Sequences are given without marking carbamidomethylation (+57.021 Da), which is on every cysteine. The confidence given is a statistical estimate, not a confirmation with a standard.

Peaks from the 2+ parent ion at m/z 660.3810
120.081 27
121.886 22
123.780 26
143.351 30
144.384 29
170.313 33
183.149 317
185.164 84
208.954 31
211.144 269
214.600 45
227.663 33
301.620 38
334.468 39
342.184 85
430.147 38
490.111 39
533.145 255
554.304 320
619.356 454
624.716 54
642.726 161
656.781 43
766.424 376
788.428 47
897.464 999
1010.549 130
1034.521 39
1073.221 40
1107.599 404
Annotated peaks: Imm-F 120.081, int. LP-CO 183.149, a2 185.164, int. LP 211.144, int. PIM 342.184, y9^2+ 554.304, y5 619.356, y6 766.424, y7 897.464, y8 1010.549, y9 1107.599
Peptide: VLPIMFPALYR
Reliability: firm
Formula: C65H102N14O13S
Precursor error: +0.2 ppm
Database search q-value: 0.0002
Protein match: Serine/threonine-protein phosphatase 2A 56 kDa regulatory subunit delta isoform (PPP2R5D, Q14738)
Protein positions: 442-452
Precursor neutral mass: 1318.747 Da
Order taken from the database: V1-L2, P7-R11

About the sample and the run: Biological source: Homo sapiens. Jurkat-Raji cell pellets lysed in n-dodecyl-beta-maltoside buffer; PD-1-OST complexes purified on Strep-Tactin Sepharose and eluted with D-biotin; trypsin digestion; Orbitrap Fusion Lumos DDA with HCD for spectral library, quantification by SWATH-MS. Experimental condition: strain: Jurkat T cells with Raji B cells; material: cell lysate; extract: Strep-Tactin affinity purification of PD-1 complexes. Protease for the digest: trypsin. The mass spectrometer used for acquisition was Orbitrap Fusion Lumos. Where isotope peaks gave a fragment's charge, it was converted to its singly charged m/z.